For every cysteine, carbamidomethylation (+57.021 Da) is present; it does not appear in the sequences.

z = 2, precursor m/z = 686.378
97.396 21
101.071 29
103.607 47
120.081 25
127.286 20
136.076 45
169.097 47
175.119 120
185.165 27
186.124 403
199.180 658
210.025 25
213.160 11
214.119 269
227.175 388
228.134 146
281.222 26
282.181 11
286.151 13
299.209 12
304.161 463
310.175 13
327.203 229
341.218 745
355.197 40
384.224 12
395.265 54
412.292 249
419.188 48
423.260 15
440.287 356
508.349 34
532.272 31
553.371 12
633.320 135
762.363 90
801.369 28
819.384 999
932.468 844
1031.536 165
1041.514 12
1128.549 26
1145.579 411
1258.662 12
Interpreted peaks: 175.119 is y_1 +R, 304.161 is y_2 +E, 419.188 is y_3 +D, 532.272 is y_4 +I, 633.320 is y_5 +T, 762.363 is y_6 +E, 819.384 is y_7 +G, 932.468 is y_8 +I, 1031.536 is y_9 +V, 1145.579 is y_10 +N, 1258.662 is y_11 +I, 227.175 is b_2 +II, 341.218 is b_3 +N, 440.287 is b_4 +V, 553.371 is b_5 +I, 286.151 is y_2-18, 801.369 is y_7-18, 1128.549 is y_10-17, 423.260 is b_4-17, 199.180 is a_2, 412.292 is a_4, 185.165 is int. VI-28, 186.124 is int. NV-28, 213.160 is int. VI, 214.119 is int. NV, 228.134 is int. IN, 327.203 is int. INV, 384.224 is int. NVIG
Match: IINVIGETIDER
Estimated confidence: 99%
Close rivals: none found
PTMs: none
Formula: C59H102N16O21
Theoretical neutral mass: 1370.7405 Da
Source protein: ATP synthase subunit beta (PLOB_00007188, A0ABN8QMF7)
Protein positions: 155-166
Species: Porites lobata

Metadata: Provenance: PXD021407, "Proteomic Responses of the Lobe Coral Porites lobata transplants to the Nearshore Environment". Origin (species): Porites lobata. Sample details: material: coral fragment; extract: host S9 post-mitochondrial protein fraction, tryptic digest. Enzyme: trypsin. MS2 spectra: HCD, acquired on Q Exactive.